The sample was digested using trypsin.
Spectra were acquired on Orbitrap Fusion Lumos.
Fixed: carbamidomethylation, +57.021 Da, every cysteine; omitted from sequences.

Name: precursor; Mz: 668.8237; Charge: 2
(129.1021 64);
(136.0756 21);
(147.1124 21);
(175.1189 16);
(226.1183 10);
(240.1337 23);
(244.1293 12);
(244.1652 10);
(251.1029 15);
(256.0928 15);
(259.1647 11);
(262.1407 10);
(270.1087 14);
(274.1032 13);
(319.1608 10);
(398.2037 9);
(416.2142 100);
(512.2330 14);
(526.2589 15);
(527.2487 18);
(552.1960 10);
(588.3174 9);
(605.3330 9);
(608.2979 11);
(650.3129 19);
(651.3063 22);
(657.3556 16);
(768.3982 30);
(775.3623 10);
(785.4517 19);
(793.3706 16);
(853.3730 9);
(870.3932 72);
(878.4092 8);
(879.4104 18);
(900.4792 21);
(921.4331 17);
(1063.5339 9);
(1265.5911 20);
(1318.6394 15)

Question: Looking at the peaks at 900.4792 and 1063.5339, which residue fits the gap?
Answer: The gap comes to 163.0547. The residue that fits is tyrosine (Y), residue mass 163.0633.

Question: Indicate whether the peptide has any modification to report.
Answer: No, nothing to report.

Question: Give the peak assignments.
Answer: {"y1": 147.1124, "y2": 262.1407, "y3": 319.1608, "y4": 416.2142, "y6": 657.3556, "y7": 785.4517, "y8": 900.4792, "y9": 1063.5339, "y11": 1265.5911, "b3": 274.1032, "b5": 552.1960, "b7": 793.3706, "b8": 921.4331, "y1-H2O": 129.1021, "y2-H2O": 244.1293, "y4-H2O": 398.2037, "y5-H2O": 526.2589, "y5-NH3": 527.2487, "b3-H2O": 256.0928, "b7-H2O": 775.3623, "internal QP": 226.1183, "internal PGD": 270.1087, "immonium Y": 136.0756}

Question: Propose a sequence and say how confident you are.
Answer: ASDYDKIQPGDK
Certainty: very high

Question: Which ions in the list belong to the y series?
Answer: y1, y2, y3, y4, y6, y7, y8, y9 and y11.

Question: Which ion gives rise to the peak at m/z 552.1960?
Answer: m/z 552.1960: b5, the first 5 residues (ASDYD), charge 1+.

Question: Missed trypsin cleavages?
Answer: 1 left uncut: after K6.

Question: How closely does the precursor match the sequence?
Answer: Calculated m/z 668.8226 implies an error of +1.6 ppm.